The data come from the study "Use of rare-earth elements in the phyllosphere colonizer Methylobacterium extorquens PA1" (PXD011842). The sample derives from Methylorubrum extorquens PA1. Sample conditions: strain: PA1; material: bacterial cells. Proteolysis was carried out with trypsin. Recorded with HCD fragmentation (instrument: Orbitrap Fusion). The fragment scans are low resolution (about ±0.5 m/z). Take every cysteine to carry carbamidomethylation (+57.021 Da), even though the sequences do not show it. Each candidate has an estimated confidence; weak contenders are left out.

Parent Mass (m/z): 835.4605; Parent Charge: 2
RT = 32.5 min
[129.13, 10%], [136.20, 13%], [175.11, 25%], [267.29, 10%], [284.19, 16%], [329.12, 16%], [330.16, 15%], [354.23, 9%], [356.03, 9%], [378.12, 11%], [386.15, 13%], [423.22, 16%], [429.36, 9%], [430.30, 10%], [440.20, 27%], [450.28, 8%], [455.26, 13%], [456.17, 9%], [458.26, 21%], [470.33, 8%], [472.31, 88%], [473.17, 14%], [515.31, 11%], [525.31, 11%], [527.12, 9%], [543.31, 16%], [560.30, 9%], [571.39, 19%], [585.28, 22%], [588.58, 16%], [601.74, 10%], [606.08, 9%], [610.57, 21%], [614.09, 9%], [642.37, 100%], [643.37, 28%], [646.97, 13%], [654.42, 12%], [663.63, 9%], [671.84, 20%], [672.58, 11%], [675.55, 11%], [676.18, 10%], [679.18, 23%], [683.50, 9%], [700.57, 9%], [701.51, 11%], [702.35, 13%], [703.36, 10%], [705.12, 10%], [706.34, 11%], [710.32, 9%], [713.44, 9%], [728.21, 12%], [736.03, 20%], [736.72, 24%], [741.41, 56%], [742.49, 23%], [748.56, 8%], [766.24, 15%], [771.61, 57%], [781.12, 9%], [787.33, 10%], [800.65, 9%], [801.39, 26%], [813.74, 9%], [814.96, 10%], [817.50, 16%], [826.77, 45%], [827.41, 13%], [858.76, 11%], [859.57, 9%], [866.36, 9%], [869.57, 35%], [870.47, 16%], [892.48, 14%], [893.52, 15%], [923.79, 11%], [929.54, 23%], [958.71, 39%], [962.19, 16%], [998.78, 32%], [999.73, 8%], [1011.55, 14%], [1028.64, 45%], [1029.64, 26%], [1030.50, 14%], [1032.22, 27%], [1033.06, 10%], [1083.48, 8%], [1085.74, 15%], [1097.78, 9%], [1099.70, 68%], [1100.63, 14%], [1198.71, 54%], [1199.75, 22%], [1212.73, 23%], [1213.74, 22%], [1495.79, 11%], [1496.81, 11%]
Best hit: KAEEITEKVGIPAER
Confidence: secure, 99%
Could also be: nothing close
Modified residues: none | Molecular formula: C72H124N20O25 | Bonds covered: 12 of 14 | Taxon: Methylorubrum extorquens | Measured neutral mass: 1668.906 Da
What each peak is: 175.11 -> y1; 329.12 -> b3; 430.30 -> a4; 440.20 -> b4-H2O; 455.26 -> y4-NH3; 458.26 -> b4; 472.31 -> y4; 473.17 -> y4 M+1; 543.31 -> a5; 571.39 -> b5; 585.28 -> y5; 642.37 -> y6; 643.37 -> y6 M+1; 654.42 -> b6-H2O; 736.03 -> y13^2; 741.41 -> y7; 742.49 -> y7 M+1; 771.61 -> y14^2; 801.39 -> b7; 826.77 -> prec-H2O^2; 869.57 -> y8; 870.47 -> y8 M+1; 929.54 -> b8; 998.78 -> y9; 999.73 -> y9 M+1; 1011.55 -> b9-NH3; 1028.64 -> b9; 1029.64 -> b9 M+1; 1085.74 -> b10; 1099.70 -> y10; 1100.63 -> y10 M+1; 1198.71 -> b11; 1199.75 -> b11 M+1; 1212.73 -> y11; 1213.74 -> y11 M+1; 1495.79 -> b14; 1496.81 -> b14 M+1